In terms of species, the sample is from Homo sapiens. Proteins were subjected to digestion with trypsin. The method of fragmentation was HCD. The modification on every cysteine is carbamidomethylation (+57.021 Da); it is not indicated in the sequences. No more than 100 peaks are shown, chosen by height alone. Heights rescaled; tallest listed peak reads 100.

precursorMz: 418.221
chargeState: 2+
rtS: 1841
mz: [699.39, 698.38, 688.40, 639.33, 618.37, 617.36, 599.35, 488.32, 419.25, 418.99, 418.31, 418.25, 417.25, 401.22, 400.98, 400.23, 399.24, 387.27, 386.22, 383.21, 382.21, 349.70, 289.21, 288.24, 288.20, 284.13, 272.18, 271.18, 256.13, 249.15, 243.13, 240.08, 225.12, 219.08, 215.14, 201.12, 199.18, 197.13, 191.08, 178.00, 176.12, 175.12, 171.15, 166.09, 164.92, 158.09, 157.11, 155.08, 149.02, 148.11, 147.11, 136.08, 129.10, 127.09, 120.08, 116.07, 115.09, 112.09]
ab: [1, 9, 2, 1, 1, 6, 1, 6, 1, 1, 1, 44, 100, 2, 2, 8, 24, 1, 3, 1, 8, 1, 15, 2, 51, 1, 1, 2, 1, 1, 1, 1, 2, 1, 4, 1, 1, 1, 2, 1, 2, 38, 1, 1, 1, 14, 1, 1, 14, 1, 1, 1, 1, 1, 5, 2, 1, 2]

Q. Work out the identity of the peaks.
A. y1+ 175.12, y2+ 288.20, y3+ 387.27, y4+ 488.32, y5+ 617.36, y6+ 688.40, b2+ 219.08, y1-H2O+ 157.11, y1-NH3+ 158.09, y2-NH3+ 271.18, y5-H2O+ 599.35, b2-CH4SO+ 155.08, b3-CH4SO+ 284.13, a2+ 191.08, prec-CH4SO++ 386.22, int. TV 201.12, immonium R-NH3 112.09, y1+ 13C 176.12, y2+ 13C 289.21

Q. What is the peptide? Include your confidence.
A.
1) M(ox)AETVLR (confidence 99%)

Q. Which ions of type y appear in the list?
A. y1, y2, y3, y4, y5 and y6.

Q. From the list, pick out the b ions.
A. b2.

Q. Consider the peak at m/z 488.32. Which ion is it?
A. m/z 488.32 = y4+; the last 4 residues (TVLR), charge 1+.